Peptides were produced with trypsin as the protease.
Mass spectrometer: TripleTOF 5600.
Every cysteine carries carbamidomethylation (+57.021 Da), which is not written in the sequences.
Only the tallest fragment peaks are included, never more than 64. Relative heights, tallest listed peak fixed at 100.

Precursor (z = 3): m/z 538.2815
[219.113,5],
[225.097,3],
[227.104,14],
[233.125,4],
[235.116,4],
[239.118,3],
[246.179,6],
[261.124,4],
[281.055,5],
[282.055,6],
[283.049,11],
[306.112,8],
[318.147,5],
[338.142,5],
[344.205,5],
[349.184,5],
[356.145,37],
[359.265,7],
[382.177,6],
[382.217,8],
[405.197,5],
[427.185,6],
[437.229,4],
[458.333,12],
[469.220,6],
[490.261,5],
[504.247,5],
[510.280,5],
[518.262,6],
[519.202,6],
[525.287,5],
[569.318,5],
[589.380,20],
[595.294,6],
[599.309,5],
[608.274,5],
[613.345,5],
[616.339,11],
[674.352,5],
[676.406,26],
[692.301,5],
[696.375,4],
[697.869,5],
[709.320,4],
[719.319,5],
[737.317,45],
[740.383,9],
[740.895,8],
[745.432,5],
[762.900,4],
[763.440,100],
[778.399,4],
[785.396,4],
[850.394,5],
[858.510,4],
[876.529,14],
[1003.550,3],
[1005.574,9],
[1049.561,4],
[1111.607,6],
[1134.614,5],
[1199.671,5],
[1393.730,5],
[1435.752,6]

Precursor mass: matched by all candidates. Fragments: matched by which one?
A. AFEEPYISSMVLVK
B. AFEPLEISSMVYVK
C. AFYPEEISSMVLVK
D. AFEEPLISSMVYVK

Selected: C, AFYPEEISSMVLVK. The number of matched b and y ions is 12 for A, 3 for B, 17 for C and 3 for D.

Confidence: secure, 99%
Matched peaks: b2 (219.113), internal-PE (227.104), y2 (246.179), internal-YP (261.124), internal-SSM (306.112), internal-SMV (318.147), internal-PEE (356.145), y3 (359.265), b3 (382.177), y7++ (382.217), y4 (458.333), y5 (589.380), b5 (608.274), y11++ (616.339), y6 (676.406), y12++ (697.869), a6 (709.320), b6 (737.317), y7-H2O (745.432), y13-NH3++ (762.900), y7 (763.440), b7 (850.394), y8-H2O (858.510), y8 (876.529), y9 (1005.574), y10 (1134.614)